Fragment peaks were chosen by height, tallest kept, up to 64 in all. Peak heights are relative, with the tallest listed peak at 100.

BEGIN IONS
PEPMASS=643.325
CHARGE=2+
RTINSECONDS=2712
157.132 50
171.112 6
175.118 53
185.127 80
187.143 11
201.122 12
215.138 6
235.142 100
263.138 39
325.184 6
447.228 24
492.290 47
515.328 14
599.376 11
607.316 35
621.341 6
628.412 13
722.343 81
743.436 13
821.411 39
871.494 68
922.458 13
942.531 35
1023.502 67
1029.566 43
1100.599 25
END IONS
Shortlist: {"YVTTVN[Deamidated]DGIFR": "confident, 99%"}
Elemental formula: C58H88N14O19; Theoretical neutral mass: 1284.6350 Da; Share of listed intensity explained: 55%; Backbone bonds with an ion: 7 of 10; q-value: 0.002; Residues whose order the peaks leave open: Y1-V2, G8-F10
Peaks accounted for:
- 175.12: y1
- 492.29: y4
- 607.32: y5
- 722.34: y6
- 821.41: y7
- 922.46: y8
- 1023.50: y9
- 263.14: b2
- 235.14: a2
- 171.11: GI internal
- 201.12: VT internal

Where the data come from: The enzyme used for digestion was trypsin. The instrument in this experiment was Q Exactive HF.